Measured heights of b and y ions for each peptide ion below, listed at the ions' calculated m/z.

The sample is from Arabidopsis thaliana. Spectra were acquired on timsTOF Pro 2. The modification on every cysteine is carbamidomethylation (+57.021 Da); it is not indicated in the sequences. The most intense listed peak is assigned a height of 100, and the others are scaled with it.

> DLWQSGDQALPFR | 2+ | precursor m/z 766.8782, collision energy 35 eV
419.240 100 y(3)
532.324 26 y(4)
543.256 26 b(4)
603.361 22 y(5)
630.288 36 b(5)
731.420 26 y(6)
802.337 30 b(7)
903.468 37 y(8)
930.395 33 b(8)
990.500 44 y(9)
1001.432 35 b(9)
1114.516 21 b(10)
1118.559 21 y(10)
1304.638 40 y(11)

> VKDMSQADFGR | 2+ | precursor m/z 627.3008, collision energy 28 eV
343.198 100 b(3)
379.209 71 y(3)
565.273 76 y(5)
780.363 51 y(7)
875.393 65 b(8)
911.404 82 y(8)
1026.431 100 y(9)

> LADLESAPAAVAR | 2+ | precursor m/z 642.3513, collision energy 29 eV
300.155 82 b(3)
413.239 39 b(4)
542.282 42 b(5)
584.352 90 y(6)
629.314 60 b(6)
655.389 100 y(7)
700.351 61 b(7)
742.421 77 y(8)
871.463 85 y(9)
984.547 46 y(10)
1038.547 38 b(11)
1099.574 62 y(11)

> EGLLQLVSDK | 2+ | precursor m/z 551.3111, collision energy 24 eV
262.140 63 y(2)
300.155 100 b(3)
349.172 71 y(3)
448.240 78 y(4)
561.324 56 y(5)
689.383 92 y(6)
802.467 63 y(7)
915.551 44 y(8)

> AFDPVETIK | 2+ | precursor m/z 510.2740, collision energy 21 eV
219.113 65 b(2)
260.197 34 y(2)
334.140 30 b(3)
361.245 26 y(3)
490.287 32 y(4)
589.356 35 y(5)
686.408 100 y(6)
801.435 69 y(7)
948.504 11 y(8)

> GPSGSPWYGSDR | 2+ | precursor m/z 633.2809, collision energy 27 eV
299.135 39 b(4)
386.167 100 b(5)
434.199 41 y(4)
597.263 22 y(5)
880.395 20 y(7)
967.427 45 y(8)
1024.448 40 y(9)
1111.480 25 y(10)

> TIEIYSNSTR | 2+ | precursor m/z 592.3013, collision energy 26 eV
344.182 41 b(3)
457.266 30 b(4)
477.242 23 y(4)
564.274 9 y(5)
727.337 65 y(6)
840.421 47 y(7)
969.464 100 y(8)

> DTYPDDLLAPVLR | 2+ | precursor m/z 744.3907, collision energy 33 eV
380.145 53 b(3)
387.271 100 y(3)
484.324 60 y(4)
555.361 77 y(5)
668.445 94 y(6)
781.529 69 y(7)
896.556 40 y(8)
1004.457 39 b(9)
1108.636 28 y(10)

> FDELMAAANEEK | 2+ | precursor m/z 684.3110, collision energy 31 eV
263.103 16 b(2)
392.145 51 b(3)
405.198 75 y(3)
505.229 100 b(4)
519.241 57 y(4)
590.278 55 y(5)
636.270 43 b(5)
661.315 55 y(6)
707.307 52 b(6)
732.352 81 y(7)
863.393 50 y(8)
976.477 80 y(9)
1105.519 55 y(10)

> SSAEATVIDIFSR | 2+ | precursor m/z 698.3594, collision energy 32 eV
409.219 68 y(3)
522.303 100 y(4)
547.236 55 b(6)
637.330 18 y(5)
646.304 55 b(7)
750.414 70 y(6)
849.483 67 y(7)
950.531 64 y(8)
1021.568 65 y(9)
1150.610 52 y(10)

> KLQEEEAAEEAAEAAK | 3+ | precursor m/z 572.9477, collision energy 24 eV
379.190 44 b(6)^2
414.709 66 b(7)^2
418.230 61 y(4)
480.735 66 y(10)^2
489.267 85 y(5)
560.304 45 y(6)
579.270 69 b(10)^2
614.788 43 b(11)^2
628.330 55 b(5)
650.307 75 b(12)^2
689.346 99 y(7)
757.373 44 b(6)
785.865 100 b(15)^2
818.389 98 y(8)
828.410 60 b(7)
889.426 35 y(9)
899.447 84 b(8)
960.463 44 y(10)
1028.490 39 b(9)

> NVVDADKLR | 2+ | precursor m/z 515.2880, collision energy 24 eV
416.298 29 y(3)
531.325 24 y(4)
602.362 20 y(5)
717.389 71 y(6)
816.457 100 y(7)